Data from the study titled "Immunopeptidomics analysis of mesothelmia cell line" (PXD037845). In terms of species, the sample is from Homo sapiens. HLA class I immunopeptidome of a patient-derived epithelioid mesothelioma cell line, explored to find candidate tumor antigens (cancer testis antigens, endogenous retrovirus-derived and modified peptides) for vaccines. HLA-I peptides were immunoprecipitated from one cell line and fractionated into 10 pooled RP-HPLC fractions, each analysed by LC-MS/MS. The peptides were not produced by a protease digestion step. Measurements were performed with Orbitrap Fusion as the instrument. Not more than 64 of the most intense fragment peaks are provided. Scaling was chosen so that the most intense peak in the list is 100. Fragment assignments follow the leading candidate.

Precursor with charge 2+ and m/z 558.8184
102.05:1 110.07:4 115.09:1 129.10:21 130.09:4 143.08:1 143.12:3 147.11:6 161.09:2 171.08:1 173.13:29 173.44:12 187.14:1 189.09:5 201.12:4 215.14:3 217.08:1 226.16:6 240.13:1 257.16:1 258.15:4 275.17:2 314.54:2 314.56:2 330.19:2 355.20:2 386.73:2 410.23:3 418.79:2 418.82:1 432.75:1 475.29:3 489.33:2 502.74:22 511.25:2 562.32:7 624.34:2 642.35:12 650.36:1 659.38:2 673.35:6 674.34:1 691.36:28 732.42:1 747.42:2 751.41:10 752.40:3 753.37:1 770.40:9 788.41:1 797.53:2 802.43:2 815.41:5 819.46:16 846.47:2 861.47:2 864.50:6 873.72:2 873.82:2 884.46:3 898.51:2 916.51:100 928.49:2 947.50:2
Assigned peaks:
* 916.51 = y_8
* 173.13 = a_2
* 691.36 = y_6
* 129.10 = y_1-18
* 819.46 = y_7
* 642.35 = b_6
* 562.32 = y_5
* 226.16 = int(PK)
* 147.11 = y_1
* 673.35 = y_6-18
* 189.09 = int(ES-28)
* 201.12 = b_2
* 130.09 = y_1-17
* 258.15 = y_2-17
* 475.29 = y_4
* 410.23 = y_7^2
* 624.34 = b_6-18
* 898.51 = y_8-18
* 275.17 = y_2
* 802.43 = y_7-17
* 355.20 = int(PKE)
* 217.08 = int(ES)
* 257.16 = y_2-18
* 102.05 = E immonium
Best match: SIPKESSIQK, probability 99%
Chemical formula: C48H85N13O17
Calculated monoisotopic mass: 1115.6186 Da
Precursor mass error: +3.2 ppm
Share of listed intensity explained: 68%
Backbone bonds with an ion: 7 of 9
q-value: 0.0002
Organism: Homo sapiens
Precursor neutral mass: 1115.622 Da